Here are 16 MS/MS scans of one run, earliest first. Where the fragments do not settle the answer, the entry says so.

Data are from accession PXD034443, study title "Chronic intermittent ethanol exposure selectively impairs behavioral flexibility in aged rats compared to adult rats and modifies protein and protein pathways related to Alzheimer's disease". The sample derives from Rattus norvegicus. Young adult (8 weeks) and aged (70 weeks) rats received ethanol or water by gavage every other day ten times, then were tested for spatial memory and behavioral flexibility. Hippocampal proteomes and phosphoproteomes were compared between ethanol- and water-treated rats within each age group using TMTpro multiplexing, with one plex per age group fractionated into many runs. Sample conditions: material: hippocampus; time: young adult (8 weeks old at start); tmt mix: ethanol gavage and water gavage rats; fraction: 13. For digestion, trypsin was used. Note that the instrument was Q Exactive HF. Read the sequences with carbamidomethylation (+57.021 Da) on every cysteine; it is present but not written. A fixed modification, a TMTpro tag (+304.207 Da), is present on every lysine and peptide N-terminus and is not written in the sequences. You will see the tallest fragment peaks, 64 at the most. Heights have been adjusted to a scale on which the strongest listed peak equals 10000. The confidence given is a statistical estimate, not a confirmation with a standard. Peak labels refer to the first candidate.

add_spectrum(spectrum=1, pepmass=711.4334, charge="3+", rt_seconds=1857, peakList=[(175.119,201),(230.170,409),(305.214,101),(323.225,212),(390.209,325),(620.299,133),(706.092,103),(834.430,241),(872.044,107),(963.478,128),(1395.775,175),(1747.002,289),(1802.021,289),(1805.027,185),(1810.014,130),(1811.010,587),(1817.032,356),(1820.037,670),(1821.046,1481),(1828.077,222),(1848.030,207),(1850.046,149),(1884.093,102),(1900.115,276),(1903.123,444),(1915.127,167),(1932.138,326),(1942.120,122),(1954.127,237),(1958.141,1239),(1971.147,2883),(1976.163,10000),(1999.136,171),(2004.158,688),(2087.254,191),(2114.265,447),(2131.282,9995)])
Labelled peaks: 175.119: y1 +R, 390.209: y4 +SAG, 620.299: y6 +TE, 834.430: y8 +TI, 963.478: y9 +E, 1395.775: y10 +K, 872.044: b7^2, 305.214: whole tag
Candidate: KKETITESAGR - 90%

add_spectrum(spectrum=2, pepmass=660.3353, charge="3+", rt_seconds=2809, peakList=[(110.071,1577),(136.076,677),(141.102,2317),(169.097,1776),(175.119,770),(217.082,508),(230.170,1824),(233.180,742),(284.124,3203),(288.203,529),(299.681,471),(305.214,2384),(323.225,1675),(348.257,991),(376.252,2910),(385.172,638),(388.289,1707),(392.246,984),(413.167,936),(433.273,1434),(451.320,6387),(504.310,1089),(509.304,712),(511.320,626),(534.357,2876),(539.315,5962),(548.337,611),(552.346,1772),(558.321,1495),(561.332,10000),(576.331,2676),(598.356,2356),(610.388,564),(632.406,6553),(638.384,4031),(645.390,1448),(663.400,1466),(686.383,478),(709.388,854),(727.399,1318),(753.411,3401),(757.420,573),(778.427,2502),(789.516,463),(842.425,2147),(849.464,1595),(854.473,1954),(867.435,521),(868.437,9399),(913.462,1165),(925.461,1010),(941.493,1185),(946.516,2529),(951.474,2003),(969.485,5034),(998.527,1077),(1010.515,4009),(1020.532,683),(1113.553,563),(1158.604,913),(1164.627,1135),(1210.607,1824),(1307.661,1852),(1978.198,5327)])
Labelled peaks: 451.320: y1 +K, 598.356: y2 +M(ox), 299.681: y2^2, 727.399: y3 +E, 842.425: y4 +D, 913.462: y5 +A, 1010.515: y6 +P, 376.252: b1 +A, 539.315: b2 +Y, 638.384: b3 +V, 753.411: b4 +D, 868.437: b5 +D, 969.485: b6 +T, 534.357: y2-CH4SO, 663.400: y3-CH4SO, 709.388: y3-H2O, 778.427: y4-CH4SO, 849.464: y5-CH4SO, 946.516: y6-CH4SO, 951.474: b6-H2O, 348.257: a1, 511.320: a2, 610.388: a3, 941.493: a6, 141.102: int(PA-CO), 169.097: int(PA), 217.082: int(DT), 284.124: int(PAD), 385.172: int(DTPA), 413.167: int(PADE), 136.076: immonium Y, 305.214: whole tag
Candidate: AYVDDTPADEM(ox)K - 99%

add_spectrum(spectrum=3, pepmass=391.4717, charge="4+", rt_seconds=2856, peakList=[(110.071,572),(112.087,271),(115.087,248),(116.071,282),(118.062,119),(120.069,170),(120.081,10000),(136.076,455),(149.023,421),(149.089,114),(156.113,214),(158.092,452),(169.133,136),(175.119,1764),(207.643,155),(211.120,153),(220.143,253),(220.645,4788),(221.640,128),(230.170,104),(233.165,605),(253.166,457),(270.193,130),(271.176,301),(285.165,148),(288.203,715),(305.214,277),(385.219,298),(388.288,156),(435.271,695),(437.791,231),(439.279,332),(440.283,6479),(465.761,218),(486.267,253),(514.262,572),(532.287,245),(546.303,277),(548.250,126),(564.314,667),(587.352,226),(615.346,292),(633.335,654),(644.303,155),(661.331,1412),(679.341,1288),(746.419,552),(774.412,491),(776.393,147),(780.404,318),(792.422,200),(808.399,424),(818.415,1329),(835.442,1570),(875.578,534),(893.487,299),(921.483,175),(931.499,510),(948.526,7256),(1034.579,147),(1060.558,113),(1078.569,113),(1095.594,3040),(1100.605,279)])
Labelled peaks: 175.119: y1 +R, 288.203: y2 +L, 435.271: y3 +F, 564.314: y4 +E, 679.341: y5 +D, 835.442: y6 +R, 948.526: y7 +I, 1095.594: y8 +F, 615.346: b2 +YF, 158.092: y1-NH3, 270.193: y2-H2O, 271.176: y2-NH3, 546.303: y4-H2O, 661.331: y5-H2O, 818.415: y6-NH3, 931.499: y7-NH3, 465.761: y7-H2O^2, 1078.569: y8-NH3, 440.283: a1, 587.352: a2, 385.219: int(IRD), 514.262: int(IRDE), 532.287: int(FIRD), 548.250: int(RDEF), 112.087: immonium R-NH3, 120.081: immonium F, 136.076: immonium Y, 305.214: whole tag
Candidate: YFIRDEFLR - 99%

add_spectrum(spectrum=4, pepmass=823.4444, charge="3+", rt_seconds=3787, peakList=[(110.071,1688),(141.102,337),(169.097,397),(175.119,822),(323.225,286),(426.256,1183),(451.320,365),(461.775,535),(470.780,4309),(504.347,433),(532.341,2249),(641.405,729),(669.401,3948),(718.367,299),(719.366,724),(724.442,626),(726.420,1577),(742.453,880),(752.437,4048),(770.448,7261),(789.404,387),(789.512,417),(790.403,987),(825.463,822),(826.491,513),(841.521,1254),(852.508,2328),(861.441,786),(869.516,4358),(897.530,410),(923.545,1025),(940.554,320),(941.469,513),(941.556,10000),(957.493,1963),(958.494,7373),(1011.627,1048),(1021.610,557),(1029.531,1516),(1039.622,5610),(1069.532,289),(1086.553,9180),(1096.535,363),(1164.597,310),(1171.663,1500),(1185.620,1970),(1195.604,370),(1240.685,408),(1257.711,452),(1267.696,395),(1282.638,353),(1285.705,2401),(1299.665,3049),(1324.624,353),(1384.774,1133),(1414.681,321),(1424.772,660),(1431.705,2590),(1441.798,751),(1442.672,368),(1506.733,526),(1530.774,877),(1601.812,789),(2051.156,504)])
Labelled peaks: 175.119: y1 +R, 718.367: y7, 789.404: y8 +A, 957.493: y10 +PA, 532.341: b3 +GGL, 669.401: b4 +H, 770.448: b5 +T, 869.516: b6 +V, 940.554: b7 +A, 470.780: b7^2, 1039.622: b8 +V, 752.437: b5-H2O, 426.256: b6-H2O^2, 461.775: b7-H2O^2, 1021.610: b8-H2O, 504.347: a3, 641.405: a4, 742.453: a5, 841.521: a6, 1011.627: a8, 110.071: immonium H
Candidate: GGLHTVAVMNVGAPAAGMNAAVR - 90%

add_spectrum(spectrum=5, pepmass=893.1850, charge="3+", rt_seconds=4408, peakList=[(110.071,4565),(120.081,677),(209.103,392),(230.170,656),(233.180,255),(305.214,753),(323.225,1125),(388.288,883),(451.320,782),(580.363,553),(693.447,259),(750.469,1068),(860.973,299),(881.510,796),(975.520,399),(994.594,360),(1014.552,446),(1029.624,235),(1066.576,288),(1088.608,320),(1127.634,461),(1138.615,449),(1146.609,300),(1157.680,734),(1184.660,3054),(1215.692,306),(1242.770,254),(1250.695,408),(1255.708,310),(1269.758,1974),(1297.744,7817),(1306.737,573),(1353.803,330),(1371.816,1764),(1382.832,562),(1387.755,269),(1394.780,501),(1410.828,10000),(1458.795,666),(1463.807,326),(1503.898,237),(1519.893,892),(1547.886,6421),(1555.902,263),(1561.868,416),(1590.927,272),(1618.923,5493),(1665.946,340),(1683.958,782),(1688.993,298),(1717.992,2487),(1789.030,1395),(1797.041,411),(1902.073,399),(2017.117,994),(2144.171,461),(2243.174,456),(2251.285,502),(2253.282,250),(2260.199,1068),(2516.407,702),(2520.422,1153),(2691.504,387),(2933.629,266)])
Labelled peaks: 451.320: y1 +K, 580.363: y2 +E, 693.447: y3 +L, 750.469: y4 +G, 881.510: y5 +M, 994.594: y6 +L, 1306.737: y9 +PSQ, 1029.624: b3 +YKE, 1157.680: b4 +Q, 1371.816: b6 +LT, 1555.902: b8 +PS, 1683.958: b9 +Q, 1797.041: b10 +L, 1353.803: b6-H2O, 1665.946: b9-H2O, 305.214: whole tag
Candidate: YKEQLTPSQLMGLEK - 90%

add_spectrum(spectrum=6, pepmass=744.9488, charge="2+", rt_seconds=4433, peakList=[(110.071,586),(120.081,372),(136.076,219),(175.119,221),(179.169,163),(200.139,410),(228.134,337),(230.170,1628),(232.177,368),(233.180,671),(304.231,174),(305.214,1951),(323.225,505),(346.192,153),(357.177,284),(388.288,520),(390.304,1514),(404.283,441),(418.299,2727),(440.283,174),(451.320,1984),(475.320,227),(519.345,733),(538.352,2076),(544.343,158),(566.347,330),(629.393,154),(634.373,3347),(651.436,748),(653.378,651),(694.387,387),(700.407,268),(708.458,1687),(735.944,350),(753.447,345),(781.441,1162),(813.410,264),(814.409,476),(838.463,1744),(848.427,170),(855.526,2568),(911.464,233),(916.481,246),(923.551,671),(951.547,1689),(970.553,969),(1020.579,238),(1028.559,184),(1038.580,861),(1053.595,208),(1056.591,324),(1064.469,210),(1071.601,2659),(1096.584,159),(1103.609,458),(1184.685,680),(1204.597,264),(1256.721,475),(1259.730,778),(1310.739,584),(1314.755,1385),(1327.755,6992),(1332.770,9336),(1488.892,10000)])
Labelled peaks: 451.320: y1 +K, 538.352: y2 +S, 651.436: y3 +L, 708.458: y4 +G, 855.526: y5 +F, 970.553: y6 +D, 1071.601: y7 +T, 418.299: b1 +L, 519.345: b2 +T, 634.373: b3 +D, 781.441: b4 +F, 838.463: b5 +G, 951.547: b6 +L, 1038.580: b7 +S, 1053.595: y7-H2O, 390.304: a1, 753.447: a4, 923.551: a6, 735.944: prec-H2O^2, 1488.892: prec, 120.081: immonium F, 305.214: whole tag
Candidate: LTDFGLSK - 60%; alternatively ITDFGLSK - 40%

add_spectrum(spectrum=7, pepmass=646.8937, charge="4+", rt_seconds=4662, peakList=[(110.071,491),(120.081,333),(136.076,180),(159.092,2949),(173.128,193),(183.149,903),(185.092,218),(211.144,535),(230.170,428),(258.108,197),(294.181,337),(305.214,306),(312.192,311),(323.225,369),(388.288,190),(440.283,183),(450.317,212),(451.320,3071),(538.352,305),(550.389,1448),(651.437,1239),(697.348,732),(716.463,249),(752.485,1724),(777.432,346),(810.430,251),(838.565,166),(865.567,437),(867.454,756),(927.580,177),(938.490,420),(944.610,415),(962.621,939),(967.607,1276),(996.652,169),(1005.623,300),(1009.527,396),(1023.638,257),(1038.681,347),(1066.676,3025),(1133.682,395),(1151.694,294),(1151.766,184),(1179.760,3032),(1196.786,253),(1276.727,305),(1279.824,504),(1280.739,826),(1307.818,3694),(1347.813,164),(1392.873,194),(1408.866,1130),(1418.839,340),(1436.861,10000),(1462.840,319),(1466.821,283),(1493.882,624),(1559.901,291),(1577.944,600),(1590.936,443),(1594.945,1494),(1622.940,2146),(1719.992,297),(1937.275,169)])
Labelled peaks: 451.320: y1 +K, 550.389: y2 +V, 651.437: y3 +T, 752.485: y4 +T, 865.567: y5 +L, 962.621: y6 +P, 838.565: b2 +TK, 967.607: b3 +E, 1066.676: b4 +V, 1179.760: b5 +L, 1307.818: b6 +Q, 1436.861: b7 +E, 1622.940: b8 +W, 1719.992: b9 +P, 944.610: y6-H2O, 1418.839: b7-H2O, 1038.681: a4, 1151.766: a5, 1279.824: a6, 1408.866: a7, 1594.945: a8, 183.149: int(PL-CO), 211.144: int(PL), 258.108: int(QE), 294.181: int(PLT-H2O), 312.192: int(PLT), 159.092: immonium W, 305.214: whole tag
Candidate: TKEVLQEWPLTTVK - 99%

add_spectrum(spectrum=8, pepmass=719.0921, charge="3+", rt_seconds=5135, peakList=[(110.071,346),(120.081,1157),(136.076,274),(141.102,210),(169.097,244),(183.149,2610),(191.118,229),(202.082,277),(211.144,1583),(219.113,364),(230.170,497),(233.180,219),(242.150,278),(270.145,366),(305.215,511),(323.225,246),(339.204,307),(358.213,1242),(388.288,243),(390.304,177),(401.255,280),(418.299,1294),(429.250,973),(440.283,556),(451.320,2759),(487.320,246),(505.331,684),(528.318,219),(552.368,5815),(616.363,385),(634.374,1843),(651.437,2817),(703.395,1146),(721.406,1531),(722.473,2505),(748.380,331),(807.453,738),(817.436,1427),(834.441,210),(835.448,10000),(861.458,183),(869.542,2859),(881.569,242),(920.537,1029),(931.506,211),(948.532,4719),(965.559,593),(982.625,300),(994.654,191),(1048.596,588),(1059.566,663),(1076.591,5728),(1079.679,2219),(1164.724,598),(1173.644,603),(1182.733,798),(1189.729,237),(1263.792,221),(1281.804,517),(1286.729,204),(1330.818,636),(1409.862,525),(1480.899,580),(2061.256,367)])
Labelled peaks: 451.320: y1 +K, 552.368: y2 +T, 651.437: y3 +V, 722.473: y4 +A, 869.542: y5 +F, 982.625: y6 +I, 1079.679: y7 +P, 418.299: b1 +L, 505.331: b2 +S, 634.374: b3 +E, 721.406: b4 +S, 835.448: b5 +N, 948.532: b6 +I, 1076.591: b7 +Q, 1173.644: b8 +P, 1286.729: b9 +I, 1189.729: y8-H2O, 487.320: b2-H2O, 616.363: b3-H2O, 703.395: b4-H2O, 817.436: b5-H2O, 931.506: b6-NH3, 1059.566: b7-NH3, 390.304: a1, 807.453: a5, 920.537: a6, 1048.596: a7, 183.149: int(PI-CO), 191.118: int(FA-CO), 202.082: int(SN), 211.144: int(PI), 219.113: int(FA), 242.150: int(IQ), 339.204: int(IQP), 358.213: int(PIF), 429.250: int(PIFA), 528.318: int(PIFAV), 120.081: immonium F, 305.215: whole tag
Candidate: LSESNIQPIFAVTK - 99%

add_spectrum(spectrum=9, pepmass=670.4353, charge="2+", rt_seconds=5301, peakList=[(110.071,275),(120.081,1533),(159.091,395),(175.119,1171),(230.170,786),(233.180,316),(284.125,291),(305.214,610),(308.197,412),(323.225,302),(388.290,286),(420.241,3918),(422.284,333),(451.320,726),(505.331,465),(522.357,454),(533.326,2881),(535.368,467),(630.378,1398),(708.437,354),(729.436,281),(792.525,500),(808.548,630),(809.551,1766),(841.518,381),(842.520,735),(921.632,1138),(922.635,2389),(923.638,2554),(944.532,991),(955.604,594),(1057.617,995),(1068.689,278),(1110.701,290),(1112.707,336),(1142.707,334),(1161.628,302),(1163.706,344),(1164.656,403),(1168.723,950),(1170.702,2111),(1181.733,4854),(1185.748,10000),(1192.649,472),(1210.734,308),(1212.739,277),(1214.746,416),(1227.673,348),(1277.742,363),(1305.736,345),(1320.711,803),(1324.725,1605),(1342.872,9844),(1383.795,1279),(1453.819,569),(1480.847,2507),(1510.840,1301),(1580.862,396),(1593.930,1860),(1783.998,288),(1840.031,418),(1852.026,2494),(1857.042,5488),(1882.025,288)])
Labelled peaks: 175.119: y1 +R, 420.241: b1 +D, 533.326: b2 +L, 630.378: b3 +P, 505.331: a2, 305.214: whole tag
Candidate: DLPPILLVR - 90%

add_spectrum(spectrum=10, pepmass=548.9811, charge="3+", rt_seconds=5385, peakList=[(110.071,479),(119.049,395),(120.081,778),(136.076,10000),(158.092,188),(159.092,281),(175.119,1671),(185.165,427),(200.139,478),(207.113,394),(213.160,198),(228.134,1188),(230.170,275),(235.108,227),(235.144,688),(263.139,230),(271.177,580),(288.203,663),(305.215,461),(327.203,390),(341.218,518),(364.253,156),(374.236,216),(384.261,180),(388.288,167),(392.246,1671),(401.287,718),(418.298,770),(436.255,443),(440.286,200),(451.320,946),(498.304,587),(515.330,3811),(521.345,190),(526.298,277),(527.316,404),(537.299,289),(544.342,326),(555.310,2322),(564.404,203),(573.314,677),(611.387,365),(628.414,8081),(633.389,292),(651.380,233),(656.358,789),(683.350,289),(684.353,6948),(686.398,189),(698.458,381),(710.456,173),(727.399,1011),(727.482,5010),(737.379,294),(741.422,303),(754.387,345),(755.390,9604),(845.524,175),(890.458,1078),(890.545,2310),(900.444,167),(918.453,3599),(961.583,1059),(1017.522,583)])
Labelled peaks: 175.119: y1 +R, 288.203: y2 +I, 401.287: y3 +I, 515.330: y4 +N, 628.414: y5 +L, 727.482: y6 +V, 890.545: y7 +Y, 961.583: y8 +A, 392.246: b1 +S, 555.310: b2 +Y, 684.353: b3 +E, 755.390: b4 +A, 918.453: b5 +Y, 1017.522: b6 +V, 158.092: y1-NH3, 271.177: y2-NH3, 384.261: y3-NH3, 498.304: y4-NH3, 611.387: y5-NH3, 710.456: y6-NH3, 537.299: b2-H2O, 737.379: b4-H2O, 900.444: b5-H2O, 364.253: a1, 527.316: a2, 656.358: a3, 727.399: a4, 890.458: a5, 185.165: int(VL-CO), 200.139: int(LN-CO), 207.113: int(AY-CO), 213.160: int(VL), 228.134: int(LN), 235.108: int(AY), 235.144: int(YV-CO), 263.139: int(YV), 327.203: int(VLN), 341.218: int(LNI), 440.286: int(VLNI), 136.076: immonium Y, 305.215: whole tag
Candidate: SYEAYVLNIIR - 99%

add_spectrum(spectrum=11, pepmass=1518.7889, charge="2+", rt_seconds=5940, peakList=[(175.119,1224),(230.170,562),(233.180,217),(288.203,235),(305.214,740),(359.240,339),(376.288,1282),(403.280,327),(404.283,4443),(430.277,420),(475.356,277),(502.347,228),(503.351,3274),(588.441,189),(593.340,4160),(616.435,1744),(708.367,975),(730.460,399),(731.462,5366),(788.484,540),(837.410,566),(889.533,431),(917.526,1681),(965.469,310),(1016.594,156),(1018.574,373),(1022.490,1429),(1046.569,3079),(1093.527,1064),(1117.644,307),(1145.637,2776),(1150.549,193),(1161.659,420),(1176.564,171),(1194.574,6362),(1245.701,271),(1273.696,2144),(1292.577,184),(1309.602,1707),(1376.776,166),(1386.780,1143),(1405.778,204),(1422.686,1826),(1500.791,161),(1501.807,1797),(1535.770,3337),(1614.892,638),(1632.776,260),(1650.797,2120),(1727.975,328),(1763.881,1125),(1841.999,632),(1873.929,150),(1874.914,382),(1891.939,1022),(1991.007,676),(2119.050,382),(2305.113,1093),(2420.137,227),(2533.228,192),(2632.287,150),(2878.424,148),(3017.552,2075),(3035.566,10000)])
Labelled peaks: 175.119: y1 +R, 288.203: y2 +I, 359.240: y3 +A, 430.277: y4 +A, 593.340: y5 +Y, 708.367: y6 +D, 837.410: y7 +E, 965.469: y8 +Q, 1022.490: y9 +G, 1093.527: y10 +A, 1194.574: y11 +T, 1309.602: y12 +D, 1422.686: y13 +L, 1535.770: y14 +I, 1650.797: y15 +D, 1763.881: y16 +I, 1891.939: y17 +Q, 1991.007: y18 +V, 404.283: b1 +V, 503.351: b2 +V, 616.435: b3 +L, 731.462: b4 +D, 788.484: b5 +G, 917.526: b6 +E, 1046.569: b7 +E, 1145.637: b8 +V, 1273.696: b9 +Q, 1386.780: b10 +I, 1501.807: b11 +D, 1614.892: b12 +I, 1727.975: b13 +L, 1176.564: y11-H2O, 1292.577: y12-NH3, 1632.776: y15-H2O, 1873.929: y17-H2O, 1874.914: y17-NH3, 376.288: a1, 475.356: a2, 588.441: a3, 889.533: a6, 1018.574: a7, 1117.644: a8, 1245.701: a9, 305.214: whole tag
Candidate: VVLDGEEVQIDILDTAGQEDYAAIR - 99%

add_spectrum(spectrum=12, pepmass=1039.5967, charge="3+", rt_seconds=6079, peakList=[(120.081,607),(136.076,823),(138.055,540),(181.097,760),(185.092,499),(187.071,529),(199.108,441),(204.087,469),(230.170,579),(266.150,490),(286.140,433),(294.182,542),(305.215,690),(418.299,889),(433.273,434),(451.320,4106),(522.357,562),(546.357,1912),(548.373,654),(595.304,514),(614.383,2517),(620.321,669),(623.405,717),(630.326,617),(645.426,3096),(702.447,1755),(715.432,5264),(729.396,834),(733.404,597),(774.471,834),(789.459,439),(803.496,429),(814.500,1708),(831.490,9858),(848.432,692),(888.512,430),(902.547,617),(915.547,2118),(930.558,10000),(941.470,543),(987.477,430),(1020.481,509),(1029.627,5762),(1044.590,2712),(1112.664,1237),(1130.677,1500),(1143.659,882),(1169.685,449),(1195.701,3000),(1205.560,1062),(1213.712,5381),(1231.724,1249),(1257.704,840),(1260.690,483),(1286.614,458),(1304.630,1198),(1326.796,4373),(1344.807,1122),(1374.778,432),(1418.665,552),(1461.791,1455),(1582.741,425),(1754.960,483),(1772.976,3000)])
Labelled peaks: 451.320: y1 +K, 614.383: y2 +Y, 715.432: y3 +T, 814.500: y4 +V, 915.547: y5 +T, 1044.590: y6 +E, 1143.659: y7 +V, 1257.704: y8 +N, 1461.791: y10 +GF, 1772.976: y13 +PTI, 418.299: b1 +L, 546.357: b2 +Q, 645.426: b3 +V, 702.447: b4 +G, 831.490: b5 +E, 930.558: b6 +V, 1029.627: b7 +V, 1130.677: b8 +T, 1231.724: b9 +T, 1344.807: b10 +I, 1754.960: y13-H2O, 1112.664: b8-H2O, 1213.712: b9-H2O, 1326.796: b10-H2O, 803.496: a5, 181.097: int(PT-H2O), 187.071: int(GE), 199.108: int(PT), 286.140: int(VGE), 630.326: int(PTIGFN), 120.081: immonium F, 136.076: immonium Y, 305.215: whole tag
Candidate: LQVGEVVTTIPTIGFNVETVTYK - 99%

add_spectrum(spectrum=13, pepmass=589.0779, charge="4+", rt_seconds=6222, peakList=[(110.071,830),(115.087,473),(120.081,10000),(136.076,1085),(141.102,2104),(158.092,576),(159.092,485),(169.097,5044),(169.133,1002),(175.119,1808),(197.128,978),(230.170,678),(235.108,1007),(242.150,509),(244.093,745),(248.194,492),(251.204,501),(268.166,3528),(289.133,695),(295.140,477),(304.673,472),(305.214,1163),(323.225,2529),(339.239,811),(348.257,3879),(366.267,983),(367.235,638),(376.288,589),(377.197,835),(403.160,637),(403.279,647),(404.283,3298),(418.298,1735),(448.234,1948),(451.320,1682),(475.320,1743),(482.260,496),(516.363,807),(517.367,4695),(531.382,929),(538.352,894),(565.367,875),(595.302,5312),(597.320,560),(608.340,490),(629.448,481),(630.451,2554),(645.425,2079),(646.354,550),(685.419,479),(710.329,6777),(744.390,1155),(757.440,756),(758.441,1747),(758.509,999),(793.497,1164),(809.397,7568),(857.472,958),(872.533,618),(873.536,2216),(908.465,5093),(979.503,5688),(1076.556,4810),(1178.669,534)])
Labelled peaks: 175.119: y1 +R, 377.197: y3 +AM, 448.234: y4 +A, 595.302: y5 +F, 710.329: y6 +D, 809.397: y7 +V, 908.465: y8 +V, 979.503: y9 +A, 1076.556: y10 +P, 404.283: b1 +V, 517.367: b2 +I, 630.451: b3 +L, 758.509: b4 +Q, 873.536: b5 +D, 1178.669: b8 +FTG, 158.092: y1-NH3, 289.133: y2-NH3, 376.288: a1, 141.102: int(PA-CO), 169.097: int(PA), 169.133: int(VP-CO), 197.128: int(VP), 242.150: int(LQ), 244.093: int(QD), 268.166: int(VPA), 367.235: int(VPAV), 482.260: int(PAVVD), 120.081: immonium F, 305.214: whole tag
Candidate: VILQDFTGVPAVVDFAAMR - 99%

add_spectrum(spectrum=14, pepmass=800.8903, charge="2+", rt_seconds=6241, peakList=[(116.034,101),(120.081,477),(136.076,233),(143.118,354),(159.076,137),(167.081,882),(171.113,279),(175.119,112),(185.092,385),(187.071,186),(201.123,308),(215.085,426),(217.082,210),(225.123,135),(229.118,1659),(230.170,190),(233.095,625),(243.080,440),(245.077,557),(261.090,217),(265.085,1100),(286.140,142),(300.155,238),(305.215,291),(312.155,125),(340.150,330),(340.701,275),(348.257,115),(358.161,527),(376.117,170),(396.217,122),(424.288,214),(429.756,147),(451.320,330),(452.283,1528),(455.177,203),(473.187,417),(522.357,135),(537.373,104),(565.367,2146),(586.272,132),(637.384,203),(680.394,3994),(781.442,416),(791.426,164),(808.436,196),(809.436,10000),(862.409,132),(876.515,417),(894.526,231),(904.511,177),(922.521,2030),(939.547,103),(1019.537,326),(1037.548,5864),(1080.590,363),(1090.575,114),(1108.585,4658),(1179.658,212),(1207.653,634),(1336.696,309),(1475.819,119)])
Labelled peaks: 265.085: y2 +MD, 452.283: b1 +F, 565.367: b2 +L, 680.394: b3 +D, 809.436: b4 +E, 922.521: b5 +L, 1037.548: b6 +D, 1108.585: b7 +A, 1207.653: b8 +V, 1336.696: b9 +E, 116.034: y1-H2O, 376.117: y3-H2O, 791.426: b4-H2O, 904.511: b5-H2O, 1019.537: b6-H2O, 1090.575: b7-H2O, 424.288: a1, 537.373: a2, 781.442: a4, 894.526: a5, 1080.590: a7, 1179.658: a8, 143.118: int(AV-CO), 159.076: int(DA-CO), 171.113: int(AV), 187.071: int(DA), 201.123: int(LD-CO), 217.082: int(DE-CO), 229.118: int(LD), 233.095: int(EM-CO), 243.080: int(EM-H2O), 245.077: int(DE), 261.090: int(EM), 286.140: int(DAV), 300.155: int(LDA), 340.150: int(LDE-H2O), 358.161: int(LDE), 473.187: int(DELD), 120.081: immonium F, 305.215: whole tag
Candidate: FLDELDAVEMD - 99%

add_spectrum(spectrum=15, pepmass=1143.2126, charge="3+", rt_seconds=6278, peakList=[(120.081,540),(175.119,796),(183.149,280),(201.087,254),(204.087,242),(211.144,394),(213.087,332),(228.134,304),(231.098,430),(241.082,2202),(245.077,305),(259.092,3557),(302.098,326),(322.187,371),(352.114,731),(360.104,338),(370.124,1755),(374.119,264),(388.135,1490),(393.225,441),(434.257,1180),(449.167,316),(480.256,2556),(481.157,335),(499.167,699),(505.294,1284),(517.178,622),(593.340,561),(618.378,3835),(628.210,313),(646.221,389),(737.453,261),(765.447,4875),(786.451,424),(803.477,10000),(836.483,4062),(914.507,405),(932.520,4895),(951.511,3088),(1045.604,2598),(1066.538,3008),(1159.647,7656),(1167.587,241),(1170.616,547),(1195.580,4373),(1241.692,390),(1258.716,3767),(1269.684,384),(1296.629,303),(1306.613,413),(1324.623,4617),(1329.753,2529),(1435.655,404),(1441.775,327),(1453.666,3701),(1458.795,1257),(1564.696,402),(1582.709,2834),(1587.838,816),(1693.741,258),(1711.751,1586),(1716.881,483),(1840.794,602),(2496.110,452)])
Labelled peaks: 175.119: y1 +R, 322.187: y2 +F, 393.225: y3 +A, 480.256: y4 +S, 593.340: y5 +I, 803.477: y7 +PL, 932.520: y8 +E, 1045.604: y9 +L, 1159.647: y10 +N, 1258.716: y11 +V, 1329.753: y12 +A, 1458.795: y13 +E, 1587.838: y14 +E, 1716.881: y15 +E, 434.257: b1 +E, 505.294: b2 +A, 618.378: b3 +L, 765.447: b4 +F, 836.483: b5 +A, 951.511: b6 +D, 1066.538: b7 +D, 1195.580: b8 +E, 1324.623: b9 +E, 1453.666: b10 +E, 1582.709: b11 +E, 1711.751: b12 +E, 1840.794: b13 +E, 2496.110: b19, 786.451: y7-NH3, 914.507: y8-H2O, 1241.692: y11-NH3, 1441.775: y13-NH3, 1306.613: b9-H2O, 1435.655: b10-H2O, 1564.696: b11-H2O, 1693.741: b12-H2O, 737.453: a4, 1167.587: a8, 1296.629: a9, 183.149: int(PL-CO), 201.087: int(EA), 211.144: int(PL), 228.134: int(NL), 231.098: int(EE-CO), 241.082: int(EE-H2O), 245.077: int(DE), 259.092: int(EE), 302.098: int(ADD), 360.104: int(DDE), 370.124: int(EEE-H2O), 374.119: int(DEE), 388.135: int(EEE), 449.167: int(FADD), 517.178: int(EEEE), 120.081: immonium F
Candidate: EALFADDEEEEEEEEAVNLEPLISAFR - 99%

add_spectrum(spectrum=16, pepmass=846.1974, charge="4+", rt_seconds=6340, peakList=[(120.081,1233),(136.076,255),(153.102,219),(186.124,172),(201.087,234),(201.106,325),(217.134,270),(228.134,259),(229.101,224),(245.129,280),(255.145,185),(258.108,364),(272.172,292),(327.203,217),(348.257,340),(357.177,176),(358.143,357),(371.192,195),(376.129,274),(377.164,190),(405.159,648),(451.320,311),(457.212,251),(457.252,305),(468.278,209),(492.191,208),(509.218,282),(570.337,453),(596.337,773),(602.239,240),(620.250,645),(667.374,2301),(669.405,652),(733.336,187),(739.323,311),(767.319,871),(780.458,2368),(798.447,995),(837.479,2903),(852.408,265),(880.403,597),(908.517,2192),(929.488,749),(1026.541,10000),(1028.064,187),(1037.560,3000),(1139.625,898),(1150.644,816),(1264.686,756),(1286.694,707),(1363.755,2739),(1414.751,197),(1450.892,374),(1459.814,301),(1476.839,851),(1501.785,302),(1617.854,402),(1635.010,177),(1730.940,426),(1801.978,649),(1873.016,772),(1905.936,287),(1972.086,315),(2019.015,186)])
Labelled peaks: 272.172: y2 +PR, 457.252: y4 +NA, 570.337: y5 +I, 669.405: y6 +V, 798.447: y7 +E, 929.488: y8 +M, 1026.541: y9 +P, 1139.625: y10 +I, 1286.694: y11 +F, 1414.751: y12 +Q, 1501.785: y13 +S, 1905.936: y16 +PFC, 2019.015: y17 +L, 468.278: b1 +Y, 596.337: b2 +Q, 667.374: b3 +A, 780.458: b4 +L, 837.479: b5 +G, 908.517: b6 +A, 1037.560: b7 +E, 1150.644: b8 +L, 1264.686: b9 +N, 1363.755: b10 +V, 1476.839: b11 +L, 255.145: y2-NH3, 1459.814: b11-NH3, 201.087: int(AE), 201.106: int(PM-CO), 217.134: int(PF-CO), 228.134: int(LN), 229.101: int(PM), 245.129: int(PF), 258.108: int(GAE), 327.203: int(LNV), 357.177: int(ELN), 358.143: int(PME), 371.192: int(LGAE), 376.129: int(CSQ), 405.159: int(PFC), 457.212: int(PMEV), 492.191: int(PFCS), 620.250: int(PFCSQ), 767.319: int(PFCSQF), 120.081: immonium F, 136.076: immonium Y
Candidate: YQALGAELNVLPFCSQFIPMEVINAPR - 99%